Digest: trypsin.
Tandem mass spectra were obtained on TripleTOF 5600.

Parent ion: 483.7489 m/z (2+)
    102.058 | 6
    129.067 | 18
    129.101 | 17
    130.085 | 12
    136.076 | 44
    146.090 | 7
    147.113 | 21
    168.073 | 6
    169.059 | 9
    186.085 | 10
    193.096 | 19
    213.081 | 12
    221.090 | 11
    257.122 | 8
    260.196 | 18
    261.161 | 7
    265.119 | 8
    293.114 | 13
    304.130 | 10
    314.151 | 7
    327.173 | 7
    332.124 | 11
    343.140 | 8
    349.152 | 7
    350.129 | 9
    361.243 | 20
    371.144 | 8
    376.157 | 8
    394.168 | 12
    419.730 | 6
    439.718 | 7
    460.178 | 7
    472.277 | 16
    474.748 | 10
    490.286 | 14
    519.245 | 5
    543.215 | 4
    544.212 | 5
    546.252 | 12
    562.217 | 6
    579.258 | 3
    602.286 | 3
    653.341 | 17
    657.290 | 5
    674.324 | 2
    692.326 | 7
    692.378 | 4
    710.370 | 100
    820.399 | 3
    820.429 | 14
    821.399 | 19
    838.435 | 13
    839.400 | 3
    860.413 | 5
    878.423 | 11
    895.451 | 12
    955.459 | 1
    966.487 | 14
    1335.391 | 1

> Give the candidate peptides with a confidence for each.
AGQGYETLK, 0.99

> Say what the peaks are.
129.067 b(2) | 129.101 y(1)-18 | 130.085 y(1)-17 | 136.076 immonium Y | 147.113 y(1) | 186.085 internal GQ | 193.096 internal GY-28 | 221.090 internal GY | 257.122 b(3) | 260.196 y(2) | 265.119 internal YE-28 | 293.114 internal YE | 314.151 b(4) | 327.173 y(5)(2+) | 349.152 internal QGY | 361.243 y(3) | 439.718 y(8)-17(2+) | 460.178 b(5)-17 | 472.277 y(4)-18 | 474.748 precursor-18(2+) | 490.286 y(4) | 653.341 y(5) | 710.370 y(6) | 820.399 b(8) | 820.429 y(7)-18 | 821.399 y(7)-17 | 838.435 y(7) | 878.423 y(8)-17 | 895.451 y(8) | 966.487 precursor

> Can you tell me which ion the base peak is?
Identity of m/z 710.370: y(6) - the last 6 residues (GYETLK), charge 1+.

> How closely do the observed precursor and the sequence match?
That is an error of +1.5 ppm, since the calculated m/z is 483.7482.

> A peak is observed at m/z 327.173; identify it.
m/z 327.173 is labelled y(5)(2+), which refers to the last 5 residues (YETLK), charge 2+.